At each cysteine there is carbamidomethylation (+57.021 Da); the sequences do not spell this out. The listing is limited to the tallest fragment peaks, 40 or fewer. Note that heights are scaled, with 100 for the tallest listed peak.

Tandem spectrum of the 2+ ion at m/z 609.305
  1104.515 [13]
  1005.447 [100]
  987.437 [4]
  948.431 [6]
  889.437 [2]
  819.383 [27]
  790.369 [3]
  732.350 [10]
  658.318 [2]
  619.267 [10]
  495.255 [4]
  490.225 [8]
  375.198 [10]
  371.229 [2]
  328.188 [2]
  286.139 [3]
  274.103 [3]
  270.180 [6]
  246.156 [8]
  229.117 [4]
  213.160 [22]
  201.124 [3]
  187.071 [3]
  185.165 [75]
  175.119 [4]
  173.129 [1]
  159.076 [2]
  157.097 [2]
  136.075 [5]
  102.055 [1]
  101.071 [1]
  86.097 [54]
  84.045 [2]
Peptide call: IVGESLEDEAR, probability 99%
Monoisotopic mass: 1216.5935 Da
Bond coverage: 10 of 10
Protein: ATP synthase subunit b (atpF, A0A9R0P567)
Taxon: Amycolatopsis mediterranei
Stretches of unproven order: none
Peak annotations:
- y1 +R, 175.119
- y2 +A, 246.156
- y3 +E, 375.198
- y4 +D, 490.225
- y5 +E, 619.267
- y6 +L, 732.350
- y7 +S, 819.383
- y8 +E, 948.431
- y9 +G, 1005.447
- y10 +V, 1104.515
- b2 +IV, 213.160
- b3 +G, 270.180
- y9-H2O, 987.437
- a2, 185.165
- VG internal, 157.097
- GE-CO internal, 159.076
- SL-CO internal, 173.129
- GE internal, 187.071
- SL internal, 201.124
- GES internal, 274.103
- VGE internal, 286.139
- immonium E-H2O, 84.045
- immonium L/I, 86.097
- immonium E, 102.055

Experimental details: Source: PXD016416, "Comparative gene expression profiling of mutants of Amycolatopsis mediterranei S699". Origin (species): Amycolatopsis mediterranei S699. Sample conditions: material: cells. Proteins were subjected to digestion with trypsin. Mass spectrometer: Q Exactive.